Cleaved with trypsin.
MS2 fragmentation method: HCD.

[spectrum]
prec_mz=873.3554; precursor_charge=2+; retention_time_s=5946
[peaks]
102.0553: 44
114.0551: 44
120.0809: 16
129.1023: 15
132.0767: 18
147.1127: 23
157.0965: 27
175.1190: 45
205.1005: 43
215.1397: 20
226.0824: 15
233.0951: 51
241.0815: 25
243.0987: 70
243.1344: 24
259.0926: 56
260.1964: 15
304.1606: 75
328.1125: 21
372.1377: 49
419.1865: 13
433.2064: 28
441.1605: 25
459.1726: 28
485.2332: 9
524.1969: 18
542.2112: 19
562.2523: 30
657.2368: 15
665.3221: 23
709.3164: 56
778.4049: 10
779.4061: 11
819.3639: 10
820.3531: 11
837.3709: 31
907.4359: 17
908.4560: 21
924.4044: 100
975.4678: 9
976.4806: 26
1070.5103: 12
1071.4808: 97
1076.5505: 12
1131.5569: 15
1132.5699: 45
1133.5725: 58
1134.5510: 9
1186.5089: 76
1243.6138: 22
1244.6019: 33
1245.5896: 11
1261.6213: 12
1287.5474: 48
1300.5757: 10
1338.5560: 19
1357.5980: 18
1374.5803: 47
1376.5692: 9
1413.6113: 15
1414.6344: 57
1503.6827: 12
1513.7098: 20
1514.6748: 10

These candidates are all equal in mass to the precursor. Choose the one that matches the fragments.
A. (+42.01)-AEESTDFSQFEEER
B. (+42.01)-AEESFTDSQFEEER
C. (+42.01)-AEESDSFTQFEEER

Choice A, (+42.01)-AEESTDFSQFEEER. Matched b and y ions: 15 for A, 13 for B and 12 for C.

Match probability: 0.99
Peak annotations: y7 (924.4044) | y8 (1071.4808) | y9 (1186.5089) | y2 (304.1606) | b2 (243.0987) | internal-EE (259.0926) | y5 (709.3164) | b3 (372.1377) | y10 (1287.5474) | y11 (1374.5803) | y1 (175.1190) | b1 (114.0551) | imm. E (102.0553) | y6 (837.3709) | y4 (562.2523) | y3 (433.2064) | b4 (459.1726) | internal-EE-H2O (241.0815) | b4-H2O (441.1605) | b5-H2O (542.2112) | imm. F (120.0809) | b6-H2O (657.2368) | y6-NH3 (820.3531) | y6-H2O (819.3639)